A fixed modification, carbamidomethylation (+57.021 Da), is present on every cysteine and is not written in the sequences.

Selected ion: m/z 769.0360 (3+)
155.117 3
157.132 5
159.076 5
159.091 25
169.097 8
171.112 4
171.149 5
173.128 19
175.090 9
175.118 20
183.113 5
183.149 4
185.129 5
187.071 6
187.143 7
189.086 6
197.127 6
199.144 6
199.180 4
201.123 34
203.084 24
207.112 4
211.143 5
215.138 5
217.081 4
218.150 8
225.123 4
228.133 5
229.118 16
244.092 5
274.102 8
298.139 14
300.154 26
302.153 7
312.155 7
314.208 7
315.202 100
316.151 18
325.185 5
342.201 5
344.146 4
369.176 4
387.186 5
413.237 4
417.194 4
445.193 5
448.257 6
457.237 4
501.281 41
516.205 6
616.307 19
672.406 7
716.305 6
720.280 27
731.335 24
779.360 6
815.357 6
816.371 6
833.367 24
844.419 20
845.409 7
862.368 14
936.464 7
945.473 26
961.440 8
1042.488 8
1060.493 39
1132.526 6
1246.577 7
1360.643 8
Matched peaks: y2 +AK 218.15 | y3 +P 315.20 | y4 +W 501.28 | y5 +D 616.31 | y6 +D 731.34 | y7 +L 844.42 | y8 +T 945.47 | y9 +D 1060.49 | b2 +IS 201.12 | b3 +D 316.15 | b7 720.28 | b8 +L 833.37 | b11 +LDA 1132.53 | y9-H2O 1042.49 | b2-H2O 183.11 | b3-H2O 298.14 | b8-H2O 815.36 | a2 173.13 | int. AL-CO 157.13 | int. GE-CO 159.08 | int. PA 169.10 | int. AL 185.13 | int. GE 187.07 | int. TL-CO 187.14 | int. DT-CO 189.09 | int. TL-H2O 197.13 | int. TL 215.14 | int. DT 217.08 | int. LD 229.12 | int. SGE 274.10 | int. GEL 300.15 | int. LLD 342.20 | int. LDD 344.15 | int. SGEL 387.19 | int. GELL 413.24 | int. DTLD 445.19 | imm(W) 159.09
Putative peptide: ISDMSGELLDALDTLDDWPAK (confident, 99%)
Monoisotopic mass: 2304.0831 Da
Protein match: Leucine--tRNA ligase (leuS, Q5LMY0)
Residues: 194-214
Species: Ruegeria pomeroyi

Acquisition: Organisms in this study: Alteromonas macleodii and Ruegeria pomeroyi DSS-3. The sample: strain: DSS-3; material: cells; medium: acetate. The digestion used trypsin. Note that the instrument was Orbitrap Fusion.